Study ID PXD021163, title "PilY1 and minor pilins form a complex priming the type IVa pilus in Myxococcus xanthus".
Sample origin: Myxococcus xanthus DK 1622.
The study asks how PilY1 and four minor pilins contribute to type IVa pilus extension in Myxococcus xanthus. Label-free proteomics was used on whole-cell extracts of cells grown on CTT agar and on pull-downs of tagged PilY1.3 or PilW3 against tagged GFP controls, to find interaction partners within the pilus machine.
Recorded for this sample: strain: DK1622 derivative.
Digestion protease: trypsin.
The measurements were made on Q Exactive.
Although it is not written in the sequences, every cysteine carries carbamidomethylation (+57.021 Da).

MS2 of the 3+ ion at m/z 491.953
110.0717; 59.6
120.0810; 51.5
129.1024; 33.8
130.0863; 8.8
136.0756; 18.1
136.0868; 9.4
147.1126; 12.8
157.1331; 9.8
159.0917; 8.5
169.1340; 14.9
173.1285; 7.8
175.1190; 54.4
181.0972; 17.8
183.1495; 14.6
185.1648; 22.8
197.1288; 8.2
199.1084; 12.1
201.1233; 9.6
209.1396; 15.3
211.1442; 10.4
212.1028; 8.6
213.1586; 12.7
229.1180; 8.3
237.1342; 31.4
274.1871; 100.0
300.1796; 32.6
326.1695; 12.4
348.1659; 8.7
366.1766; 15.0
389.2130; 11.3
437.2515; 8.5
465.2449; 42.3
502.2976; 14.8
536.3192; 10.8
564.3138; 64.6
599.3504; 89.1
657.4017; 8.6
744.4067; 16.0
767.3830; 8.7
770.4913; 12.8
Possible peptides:
1. HVEVVPTLPLDVR [0.99]
Elemental formula: C67H112N18O19; Matched intensity: 74%; Cleavages seen: 9 of 12; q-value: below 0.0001; Protein match: MxaA protein (MXAN_5664, Q1D0M1); Residues: 202-214; Taxon: Myxococcus xanthus; Precursor neutral mass: 1472.837 Da; Order not shown by the fragments: H1-V2, P6-L8
Assignments:
110.0717; 59.6 (immonium H)
120.0810; 51.5 (?)
129.1024; 33.8 (?)
130.0863; 8.8 (?)
136.0756; 18.1 (?)
136.0868; 9.4 (?)
147.1126; 12.8 (?)
157.1331; 9.8 (?)
159.0917; 8.5 (?)
169.1340; 14.9 (internal VP-CO)
173.1285; 7.8 (?)
175.1190; 54.4 (y1+)
181.0972; 17.8 (internal PT-H2O)
183.1495; 14.6 (internal LP-CO)
185.1648; 22.8 (?)
197.1288; 8.2 (internal VP)
199.1084; 12.1 (internal PT)
201.1233; 9.6 (internal VE-CO)
209.1396; 15.3 (a2+)
211.1442; 10.4 (internal LP)
212.1028; 8.6 (?)
213.1586; 12.7 (?)
229.1180; 8.3 (internal VE)
237.1342; 31.4 (b2+)
274.1871; 100.0 (y2+)
300.1796; 32.6 (y5++)
326.1695; 12.4 (internal PLD)
348.1659; 8.7 (b3-H2O+)
366.1766; 15.0 (b3+)
389.2130; 11.3 (y3+)
437.2515; 8.5 (a4+)
465.2449; 42.3 (b4+)
502.2976; 14.8 (y4+)
536.3192; 10.8 (a5+)
564.3138; 64.6 (b5+)
599.3504; 89.1 (y5+)
657.4017; 8.6 (?)
744.4067; 16.0 (b7-H2O+)
767.3830; 8.7 (?)
770.4913; 12.8 (?)